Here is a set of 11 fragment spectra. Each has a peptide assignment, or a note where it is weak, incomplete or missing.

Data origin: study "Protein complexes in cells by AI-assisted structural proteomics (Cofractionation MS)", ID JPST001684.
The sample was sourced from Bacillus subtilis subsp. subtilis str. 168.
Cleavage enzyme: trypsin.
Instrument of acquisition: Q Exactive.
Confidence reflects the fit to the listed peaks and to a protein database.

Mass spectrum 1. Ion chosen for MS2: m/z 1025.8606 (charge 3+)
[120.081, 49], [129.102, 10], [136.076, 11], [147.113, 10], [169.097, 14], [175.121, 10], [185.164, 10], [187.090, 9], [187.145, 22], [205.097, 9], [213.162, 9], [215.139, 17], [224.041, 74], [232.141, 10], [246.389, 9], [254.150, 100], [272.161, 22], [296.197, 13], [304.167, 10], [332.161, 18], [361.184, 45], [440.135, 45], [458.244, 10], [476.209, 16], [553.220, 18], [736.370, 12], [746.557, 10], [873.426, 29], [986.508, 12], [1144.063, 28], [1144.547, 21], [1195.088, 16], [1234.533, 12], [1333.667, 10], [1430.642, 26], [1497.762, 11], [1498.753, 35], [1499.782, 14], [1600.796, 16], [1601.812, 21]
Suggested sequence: GTIVGFLTPAYANGIAVSGYHLHFIDEGR
Confidence in the match: 90%
Alternatives: n/a
Neutral mass: 3074.560 Da
Stretches of unproven order: G1-I3, V4-T8, P9-I15, A16-H21, F24-I25
Fragment assignments: b3-H2O+ = 254.150; Imm-F = 120.081; y3+ = 361.184; y7+ = 873.426; y21++ = 1144.063; int(TI-CO) = 187.145; b3+ = 272.161; y14+ iso1 = 1601.812; int(PAY) = 332.161; int(TI) = 215.139; y14+ = 1600.796; y4+ = 476.209; int(PA) = 169.097; y8+ = 986.508; y6+ = 736.370; Imm-Y = 136.076; y1+ = 175.121; y2+ = 232.141; int(VGF) = 304.167; int(IV-CO) = 185.164; int(GF) = 205.097; int(IV) = 213.162

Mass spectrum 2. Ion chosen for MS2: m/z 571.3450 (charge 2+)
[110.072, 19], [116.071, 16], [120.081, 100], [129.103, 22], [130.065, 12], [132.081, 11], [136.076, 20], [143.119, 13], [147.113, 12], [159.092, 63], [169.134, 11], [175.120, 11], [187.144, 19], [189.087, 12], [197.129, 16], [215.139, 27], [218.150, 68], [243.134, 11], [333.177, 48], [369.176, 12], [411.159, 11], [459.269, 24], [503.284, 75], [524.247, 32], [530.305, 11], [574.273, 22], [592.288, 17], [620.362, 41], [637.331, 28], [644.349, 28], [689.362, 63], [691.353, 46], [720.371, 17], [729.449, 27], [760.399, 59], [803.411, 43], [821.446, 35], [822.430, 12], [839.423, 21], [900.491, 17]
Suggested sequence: ELAVILDAGLK
Confidence in the match: 90%
Alternatives: n/a
Neutral mass: 1140.675 Da
Stretches of unproven order: E1-L2, A3-V4, D7-L10
Fragment assignments: y5+ = 503.284; a2+ = 215.139; y7+ = 729.449; y1-H2O+ = 129.103; y1+ = 147.113; b2+ = 243.134

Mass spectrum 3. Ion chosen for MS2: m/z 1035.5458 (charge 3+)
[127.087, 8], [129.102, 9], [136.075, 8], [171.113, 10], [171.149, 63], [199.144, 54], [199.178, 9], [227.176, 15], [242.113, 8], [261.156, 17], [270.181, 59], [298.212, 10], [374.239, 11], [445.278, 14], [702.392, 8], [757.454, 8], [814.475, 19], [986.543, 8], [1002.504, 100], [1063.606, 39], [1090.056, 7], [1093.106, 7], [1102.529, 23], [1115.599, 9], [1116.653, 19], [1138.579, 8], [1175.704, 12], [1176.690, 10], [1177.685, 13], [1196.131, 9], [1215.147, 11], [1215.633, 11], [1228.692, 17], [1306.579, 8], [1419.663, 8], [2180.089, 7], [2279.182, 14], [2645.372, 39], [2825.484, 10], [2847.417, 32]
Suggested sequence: IIAFLC[+71.0371]EENSDLVTGTVIEATGGLNVINK
Confidence in the match: 90%
Alternatives: n/a
Neutral mass: 3103.616 Da
Fragment assignments: y8+ = 814.475; y2+ = 261.156; y12+ = 1228.692; b2+ = 227.176; b4+ = 445.278; y3+ = 374.239; b3+ = 298.212; a2+ = 199.178; y11+ = 1115.599; y1-H2O+ = 129.102; b12+ = 1419.663; b11+ = 1306.579; y7+ = 757.454

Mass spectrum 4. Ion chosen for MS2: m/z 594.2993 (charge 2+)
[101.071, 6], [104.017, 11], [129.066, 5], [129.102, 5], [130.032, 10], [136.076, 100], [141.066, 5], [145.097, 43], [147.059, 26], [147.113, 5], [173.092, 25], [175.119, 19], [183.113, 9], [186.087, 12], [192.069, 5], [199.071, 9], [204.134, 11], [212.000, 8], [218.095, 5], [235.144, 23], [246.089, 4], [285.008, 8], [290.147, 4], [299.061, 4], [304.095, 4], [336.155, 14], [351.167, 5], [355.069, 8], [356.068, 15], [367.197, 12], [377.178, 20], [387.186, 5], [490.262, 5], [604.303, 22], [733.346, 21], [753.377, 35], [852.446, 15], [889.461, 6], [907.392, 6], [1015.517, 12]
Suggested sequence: TAYVGSELYGK
Confidence in the match: 99%
Alternatives: n/a
Neutral mass: 1186.584 Da
Stretches of unproven order: T1-A2, G5-L8
Fragment assignments: Imm-Y = 136.076; a2+ = 145.097; y7+ = 753.377; b2+ = 173.092; y8+ = 852.446; b3+ = 336.155; y3+ = 367.197; y9+ = 1015.517; y2+ = 204.134; int(GSEL) = 387.186; y1-H2O+ = 129.102; y1+ = 147.113

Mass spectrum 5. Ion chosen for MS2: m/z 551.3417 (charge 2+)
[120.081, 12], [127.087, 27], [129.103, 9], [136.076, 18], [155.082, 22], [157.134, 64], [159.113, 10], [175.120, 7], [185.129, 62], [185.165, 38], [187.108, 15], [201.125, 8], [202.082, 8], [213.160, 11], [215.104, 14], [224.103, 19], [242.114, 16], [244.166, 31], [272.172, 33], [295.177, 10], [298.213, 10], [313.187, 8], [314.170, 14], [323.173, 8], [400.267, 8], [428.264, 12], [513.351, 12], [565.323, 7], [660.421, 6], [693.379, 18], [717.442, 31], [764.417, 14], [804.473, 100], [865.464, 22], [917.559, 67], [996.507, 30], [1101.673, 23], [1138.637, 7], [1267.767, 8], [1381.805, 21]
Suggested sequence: ALLSGFLKPR
Confidence in the match: 99%
Alternatives: n/a
Neutral mass: 1100.669 Da
Stretches of unproven order: A1-L2
Fragment assignments: y7+ = 804.473; y8+ = 917.559; a2+ = 157.134; b2+ = 185.129; y2+ = 272.172; y6+ = 717.442; parent+ = 1101.673; y4+ = 513.351; Imm-F = 120.081; b3+ = 298.213; y3+ = 400.267; int(LS) = 201.125; y1+ = 175.120; y5+ = 660.421

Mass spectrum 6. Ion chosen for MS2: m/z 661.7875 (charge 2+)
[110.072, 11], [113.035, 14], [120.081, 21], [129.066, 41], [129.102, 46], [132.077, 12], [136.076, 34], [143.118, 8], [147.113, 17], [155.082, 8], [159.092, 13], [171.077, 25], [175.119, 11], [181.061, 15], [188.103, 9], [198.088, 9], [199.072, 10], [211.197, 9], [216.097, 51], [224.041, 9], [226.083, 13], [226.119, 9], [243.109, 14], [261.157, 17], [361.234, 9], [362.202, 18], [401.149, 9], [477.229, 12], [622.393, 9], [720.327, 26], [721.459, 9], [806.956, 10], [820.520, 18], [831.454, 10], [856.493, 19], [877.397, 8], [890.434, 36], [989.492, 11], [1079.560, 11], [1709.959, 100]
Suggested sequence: (-17.03)-QNGYEDVDIMR
Confidence in the match: 90%
Alternatives: n/a
Neutral mass: 1321.560 Da
Stretches of unproven order: Q1-N2, G3-Y4, E5-M10
Fragment assignments: Imm-Y = 136.076; b2+ = 226.083; y1+ = 175.119; a2+ = 198.088; y7+ = 877.397

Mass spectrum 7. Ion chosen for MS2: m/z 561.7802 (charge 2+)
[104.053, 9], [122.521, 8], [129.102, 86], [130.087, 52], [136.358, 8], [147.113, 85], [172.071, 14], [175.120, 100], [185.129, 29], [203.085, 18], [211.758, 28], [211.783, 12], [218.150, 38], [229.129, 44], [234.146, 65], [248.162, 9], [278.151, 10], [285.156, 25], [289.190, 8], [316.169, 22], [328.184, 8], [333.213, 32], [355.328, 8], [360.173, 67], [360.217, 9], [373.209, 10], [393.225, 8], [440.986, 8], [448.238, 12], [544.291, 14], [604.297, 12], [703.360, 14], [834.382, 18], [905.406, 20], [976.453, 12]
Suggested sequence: GAGPHVDEAAAK
Confidence in the match: 90%
Alternatives: n/a
Neutral mass: 1121.546 Da
Stretches of unproven order: G1-H5, D7-A9
Fragment assignments: y1-H2O+ = 129.102; y1+ = 147.113; y1-NH3+ = 130.087; y2+ = 218.150; b10+ = 905.406; b9+ = 834.382; y7+ = 703.360; b11+ = 976.453; y6+ = 604.297; y3+ = 289.190

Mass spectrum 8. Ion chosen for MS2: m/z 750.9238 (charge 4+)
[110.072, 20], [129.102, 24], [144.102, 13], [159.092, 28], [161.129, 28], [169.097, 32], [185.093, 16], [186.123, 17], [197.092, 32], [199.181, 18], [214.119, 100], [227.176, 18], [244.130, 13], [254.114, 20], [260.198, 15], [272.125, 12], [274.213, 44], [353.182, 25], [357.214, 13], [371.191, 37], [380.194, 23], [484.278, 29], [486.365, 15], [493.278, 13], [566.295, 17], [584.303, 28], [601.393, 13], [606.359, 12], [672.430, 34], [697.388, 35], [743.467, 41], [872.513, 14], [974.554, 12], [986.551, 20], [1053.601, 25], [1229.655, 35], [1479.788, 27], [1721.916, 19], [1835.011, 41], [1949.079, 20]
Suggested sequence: unknown
Neutral mass: 2999.666 Da

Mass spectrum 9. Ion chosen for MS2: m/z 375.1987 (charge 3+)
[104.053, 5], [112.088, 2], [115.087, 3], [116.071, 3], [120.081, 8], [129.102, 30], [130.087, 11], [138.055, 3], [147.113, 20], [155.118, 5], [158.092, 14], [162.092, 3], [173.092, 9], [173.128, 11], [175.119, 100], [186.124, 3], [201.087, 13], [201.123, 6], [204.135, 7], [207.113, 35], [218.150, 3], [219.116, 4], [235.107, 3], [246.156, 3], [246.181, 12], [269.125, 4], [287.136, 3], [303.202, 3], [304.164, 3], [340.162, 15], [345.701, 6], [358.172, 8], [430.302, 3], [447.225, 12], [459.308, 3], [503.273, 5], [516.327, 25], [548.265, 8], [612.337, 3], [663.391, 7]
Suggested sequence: none found
Neutral mass: 1122.574 Da

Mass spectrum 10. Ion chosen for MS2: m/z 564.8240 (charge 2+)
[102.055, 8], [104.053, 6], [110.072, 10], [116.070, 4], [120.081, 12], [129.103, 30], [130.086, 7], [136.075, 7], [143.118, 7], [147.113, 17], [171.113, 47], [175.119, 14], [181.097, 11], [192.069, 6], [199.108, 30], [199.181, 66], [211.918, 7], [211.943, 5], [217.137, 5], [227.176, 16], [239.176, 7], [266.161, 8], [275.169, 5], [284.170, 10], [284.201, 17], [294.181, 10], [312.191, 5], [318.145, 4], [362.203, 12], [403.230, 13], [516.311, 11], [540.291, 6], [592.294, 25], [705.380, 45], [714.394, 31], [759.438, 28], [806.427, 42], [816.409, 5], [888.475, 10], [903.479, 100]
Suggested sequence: no peptide assigned
Neutral mass: 1127.633 Da

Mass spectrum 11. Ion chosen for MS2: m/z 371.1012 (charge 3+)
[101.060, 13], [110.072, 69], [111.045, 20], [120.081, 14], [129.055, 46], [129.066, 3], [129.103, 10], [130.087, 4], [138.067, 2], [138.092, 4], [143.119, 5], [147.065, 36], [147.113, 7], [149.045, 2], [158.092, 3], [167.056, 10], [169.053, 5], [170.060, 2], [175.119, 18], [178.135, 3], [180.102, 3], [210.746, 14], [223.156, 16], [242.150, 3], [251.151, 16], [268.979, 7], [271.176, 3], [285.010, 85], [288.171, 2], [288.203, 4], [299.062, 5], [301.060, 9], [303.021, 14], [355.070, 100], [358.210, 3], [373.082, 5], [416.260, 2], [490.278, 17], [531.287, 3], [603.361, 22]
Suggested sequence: unassigned
Neutral mass: 1110.282 Da